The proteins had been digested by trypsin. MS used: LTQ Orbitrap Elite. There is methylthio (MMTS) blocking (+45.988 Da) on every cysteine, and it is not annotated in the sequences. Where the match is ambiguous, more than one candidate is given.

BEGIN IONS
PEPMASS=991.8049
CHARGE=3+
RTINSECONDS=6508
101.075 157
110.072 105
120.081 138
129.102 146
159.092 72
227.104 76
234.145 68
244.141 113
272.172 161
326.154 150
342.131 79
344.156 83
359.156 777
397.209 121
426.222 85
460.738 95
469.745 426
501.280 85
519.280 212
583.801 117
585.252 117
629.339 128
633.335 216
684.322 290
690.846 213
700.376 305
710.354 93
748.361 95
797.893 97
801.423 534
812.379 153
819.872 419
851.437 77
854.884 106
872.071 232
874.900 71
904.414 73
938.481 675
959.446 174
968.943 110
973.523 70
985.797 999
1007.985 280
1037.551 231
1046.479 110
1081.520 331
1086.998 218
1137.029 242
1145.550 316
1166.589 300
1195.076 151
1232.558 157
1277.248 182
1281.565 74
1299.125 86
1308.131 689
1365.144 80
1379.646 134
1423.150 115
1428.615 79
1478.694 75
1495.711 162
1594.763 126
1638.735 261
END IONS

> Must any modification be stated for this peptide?
No, none to report.

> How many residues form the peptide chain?
The peptide is 25 residues long.

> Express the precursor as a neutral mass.
2972.393 Da, the result of (m/z minus 1.00728) times 3.

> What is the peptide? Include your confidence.
KDDPEVQFSWFVDDVEVHTAQTQPR, almost certain, 99%

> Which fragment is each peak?
110.072 -> H immonium, 120.081 -> F immonium, 159.092 -> W immonium, 227.104 -> b2-NH3, 272.172 -> y2, 342.131 -> b3-NH3, 359.156 -> b3, 460.738 -> y8-H2O 2+, 469.745 -> y8 2+, 501.280 -> y4, 519.280 -> y9 2+, 583.801 -> y10 2+, 585.252 -> b5, 629.339 -> y5, 633.335 -> y11 2+, 684.322 -> b6, 690.846 -> y12 2+, 700.376 -> y6, 748.361 -> y13 2+, 797.893 -> y14 2+, 801.423 -> y7, 812.379 -> b7, 854.884 -> b14 2+, 904.414 -> b15 2+, 938.481 -> y8, 959.446 -> b8, 968.943 -> b16 2+, 985.797 -> parent-H2O 3+, 1007.985 -> y17 2+, 1037.551 -> y9, 1046.479 -> b9, 1081.520 -> y18 2+, 1086.998 -> b18 2+, 1137.029 -> y19-NH3 2+, 1145.550 -> y19 2+, 1166.589 -> y10, 1195.076 -> y20 2+, 1232.558 -> b10, 1299.125 -> y22-H2O 2+, 1308.131 -> y22 2+, 1423.150 -> y24 2+, 1478.694 -> b12, 1495.711 -> y13

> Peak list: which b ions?
b3, b5, b6, b7, b8, b9, b10, b12, b14, b15, b16 and b18.

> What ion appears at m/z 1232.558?
The peak at m/z 1232.558 comes from b10, that is, the first 10 residues (KDDPEVQFSW), charge 1+.